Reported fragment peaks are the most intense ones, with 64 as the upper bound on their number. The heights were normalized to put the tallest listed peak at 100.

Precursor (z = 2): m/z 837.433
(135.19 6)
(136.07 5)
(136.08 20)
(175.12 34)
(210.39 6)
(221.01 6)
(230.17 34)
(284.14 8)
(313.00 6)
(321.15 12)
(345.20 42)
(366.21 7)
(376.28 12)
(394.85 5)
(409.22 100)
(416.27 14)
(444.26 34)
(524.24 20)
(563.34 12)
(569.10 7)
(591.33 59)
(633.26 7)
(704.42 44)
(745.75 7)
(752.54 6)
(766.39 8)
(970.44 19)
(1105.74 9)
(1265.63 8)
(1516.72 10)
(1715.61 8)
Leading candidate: (+229.16)-DVFLPWYN(+0.98)AYR - 0.99
Formula: C79[13C]4H113N16[15N]O20
Matched intensity: 80%
Bond coverage: 7 of 10
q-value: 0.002
Protein: Isoleucine--tRNA ligase, cytoplasmic (IARS, A0A8V1AAK5)
Species: Gallus gallus
Observed mass: 1672.851 Da
Order not fixed by the main ion series: P5-Y7, A9-Y10
Annotated peaks: immonium Y = 136.08 | y1 = 175.12 | tag ion = 230.17 | int(PW) = 284.14 | y2-NH3 = 321.15 | b1 = 345.20 | y3 = 409.22 | a2 = 416.27 | b2 = 444.26 | y4 = 524.24 | a3 = 563.34 | b3 = 591.33 | b4 = 704.42 | y7 = 970.44 | b8 = 1265.63

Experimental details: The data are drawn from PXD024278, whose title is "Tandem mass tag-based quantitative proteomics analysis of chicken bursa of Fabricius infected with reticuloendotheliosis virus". Sample: Gallus gallus. Recorded for this sample: strain: specific-pathogen-free chicken; material: bursa of Fabricius; fraction: 5. The protein sample was treated with trypsin for digestion. MS2 spectra: HCD, acquired on Q Exactive Plus.